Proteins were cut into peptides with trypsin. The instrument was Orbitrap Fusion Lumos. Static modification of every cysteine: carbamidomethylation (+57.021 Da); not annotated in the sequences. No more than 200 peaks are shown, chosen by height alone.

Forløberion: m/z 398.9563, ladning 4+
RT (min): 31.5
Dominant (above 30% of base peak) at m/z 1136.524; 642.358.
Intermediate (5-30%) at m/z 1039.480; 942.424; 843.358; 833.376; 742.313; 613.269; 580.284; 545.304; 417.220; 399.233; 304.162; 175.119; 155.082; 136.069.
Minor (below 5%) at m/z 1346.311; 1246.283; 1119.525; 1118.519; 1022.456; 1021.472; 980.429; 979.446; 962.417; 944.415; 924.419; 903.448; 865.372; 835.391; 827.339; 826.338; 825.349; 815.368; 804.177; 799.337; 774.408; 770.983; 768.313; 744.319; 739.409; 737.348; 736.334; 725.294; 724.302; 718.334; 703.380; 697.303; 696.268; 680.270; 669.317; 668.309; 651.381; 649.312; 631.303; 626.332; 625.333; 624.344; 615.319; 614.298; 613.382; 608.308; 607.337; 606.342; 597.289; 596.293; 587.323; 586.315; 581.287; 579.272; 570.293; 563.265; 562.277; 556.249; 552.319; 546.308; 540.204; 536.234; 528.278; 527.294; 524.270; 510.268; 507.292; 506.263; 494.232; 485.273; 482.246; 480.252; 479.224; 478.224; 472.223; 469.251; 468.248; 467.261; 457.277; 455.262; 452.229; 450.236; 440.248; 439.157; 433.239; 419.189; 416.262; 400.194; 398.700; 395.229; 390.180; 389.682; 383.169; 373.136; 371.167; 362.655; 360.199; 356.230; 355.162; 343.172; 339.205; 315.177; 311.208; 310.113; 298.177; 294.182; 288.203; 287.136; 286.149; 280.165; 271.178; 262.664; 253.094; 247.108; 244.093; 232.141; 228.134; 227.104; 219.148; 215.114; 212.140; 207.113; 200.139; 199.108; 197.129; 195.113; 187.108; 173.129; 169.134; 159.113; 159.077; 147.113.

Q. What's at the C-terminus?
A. Arginine (R)

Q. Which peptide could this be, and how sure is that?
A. VSAAKPPVTEGHDER
Match probability: 0.99
Alternatives: nothing close

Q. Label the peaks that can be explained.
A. internal SA 159.077, a2 159.113, internal PV-CO 169.134, y1 175.119, b2 187.108, internal PP 195.113, internal PV 197.129, internal AK 200.139, internal HD 253.094, internal AAK 271.178, internal PVT-H2O 280.165, y2-H2O 286.149, y2-NH3 287.136, internal PPV 294.182, internal PVT 298.177, y2 304.162, internal GHD 310.113, y6-H2O++ 362.655, internal PPVT 395.229, y3 419.189, internal EGHD 439.157, b5-NH3 440.248, b5 457.277, internal PPVTE 524.270, y4 556.249, y5 613.269, b7 651.381, y6-H2O 724.302, y6 742.313, y7-H2O 825.349, y7-NH3 826.338, y7-NH3 13C 827.339, y7 843.358, y8-H2O 924.419, y8 942.424, y9-H2O 1021.472, y9-NH3 1022.456, y9 1039.480, y10-H2O 1118.519, y10-H2O 13C 1119.525, y10 1136.524
Likely interfering peptide: KLNEEYGQGR (3+, m/z 398.54): y2 232.141, b3 356.230, y3 360.199, y4 417.220, b4 485.273, y5 580.284